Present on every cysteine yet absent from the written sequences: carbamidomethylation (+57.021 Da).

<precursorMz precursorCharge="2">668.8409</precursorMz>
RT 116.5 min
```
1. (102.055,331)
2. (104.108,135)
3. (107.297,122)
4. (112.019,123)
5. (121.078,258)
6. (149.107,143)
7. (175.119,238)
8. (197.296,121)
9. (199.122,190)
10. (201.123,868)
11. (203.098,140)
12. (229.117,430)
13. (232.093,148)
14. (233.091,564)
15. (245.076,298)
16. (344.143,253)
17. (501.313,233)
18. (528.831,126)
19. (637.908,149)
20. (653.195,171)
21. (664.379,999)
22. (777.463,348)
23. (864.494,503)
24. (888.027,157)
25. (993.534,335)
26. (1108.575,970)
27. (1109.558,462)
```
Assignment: VEDESIYINVR
Reliability: 0.99
Competing matches: none
Mods: none
Elemental formula: C58H93N15O21
Precursor error: +0.2 ppm
Intensity explained: 66%
Organism: Physcomitrium patens
Observed mass: 1335.667 Da
Residues the ladder does not order: V1-E2, I8-V10
Ions assigned: 175.119 y1, 501.313 y4, 664.379 y5, 777.463 y6, 864.494 y7, 993.534 y8, 1108.575 y9, 229.117 b2, 344.143 b3, 201.123 a2, 245.076 internal-ED, 102.055 imm(E)

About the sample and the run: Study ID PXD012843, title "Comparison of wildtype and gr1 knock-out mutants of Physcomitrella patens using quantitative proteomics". Organism(s): Physcomitrium patens. The digesting enzyme was trypsin. Acquisition: HCD on Q Exactive.